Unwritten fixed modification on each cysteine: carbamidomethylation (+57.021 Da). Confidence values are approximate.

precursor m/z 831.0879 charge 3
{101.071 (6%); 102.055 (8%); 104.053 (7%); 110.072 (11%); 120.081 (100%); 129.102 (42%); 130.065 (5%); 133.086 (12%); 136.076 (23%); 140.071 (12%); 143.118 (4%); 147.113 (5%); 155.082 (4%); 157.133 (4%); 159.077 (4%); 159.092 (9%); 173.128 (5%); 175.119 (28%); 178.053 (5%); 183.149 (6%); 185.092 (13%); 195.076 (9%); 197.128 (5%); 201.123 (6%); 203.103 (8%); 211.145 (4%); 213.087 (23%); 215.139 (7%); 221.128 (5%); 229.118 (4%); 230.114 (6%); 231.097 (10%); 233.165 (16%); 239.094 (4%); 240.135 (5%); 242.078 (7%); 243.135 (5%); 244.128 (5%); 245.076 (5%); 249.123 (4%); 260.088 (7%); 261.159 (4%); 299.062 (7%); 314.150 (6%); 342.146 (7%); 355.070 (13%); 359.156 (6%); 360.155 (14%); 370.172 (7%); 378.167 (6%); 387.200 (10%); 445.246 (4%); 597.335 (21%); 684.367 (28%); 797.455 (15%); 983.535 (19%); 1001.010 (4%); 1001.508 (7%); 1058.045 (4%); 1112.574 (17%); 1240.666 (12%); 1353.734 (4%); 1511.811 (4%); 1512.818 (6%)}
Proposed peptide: ETFIDSGVMSAIKEWLSPLPDR
Estimated probability: 0.99
Competing matches: none
Modified residues: none | Explained intensity: 68% | Protein: Protein IWS1 homolog (IWS1, Q96ST2) | Position in protein: 605-626 | Observed mass: 2490.242 Da | Order taken from the database: E1-T2, D5-M9, S10-A11, P18-L19, P20-D21
Fragment ions:
| m/z | ion |
|---|---|
| 175.119 | y1 |
| 387.200 | y3 |
| 597.335 | y5 |
| 684.367 | y6 |
| 797.455 | y7 |
| 983.535 | y8 |
| 1112.574 | y9 |
| 1240.666 | y10 |
| 1353.734 | y11 |
| 1511.811 | y13 |
| 1001.010 | y18^2+ |
| 231.097 | b2 |
| 378.167 | b3 |
| 370.172 | y3-NH3 |
| 213.087 | b2-H2O |
| 360.155 | b3-H2O |
| 102.055 | a1 |
| 203.103 | a2 |
| 159.077 | internal-SA |
| 173.128 | internal-LS-CO |
| 183.149 | internal-PL-CO |
| 185.092 | internal-SP |
| 201.123 | internal-LS |
| 211.145 | internal-PL |
| 221.128 | internal-TF-CO |
| 229.118 | internal-ID |
| 233.165 | internal-FI-CO |
| 242.078 | internal-DSG-H2O |
| 244.128 | internal-SGV |
| 249.123 | internal-TF |
| 260.088 | internal-DSG |
| 261.159 | internal-FI |
| 359.156 | internal-DSGV |
| 104.053 | immonium M |
| 120.081 | immonium F |
| 159.092 | immonium W |
| 1001.508 | y18^2+ M+1 |
| 1512.818 | y13 M+1 |

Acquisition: Source organism: Homo sapiens. Digestion was done with trypsin. Fragmentation = HCD.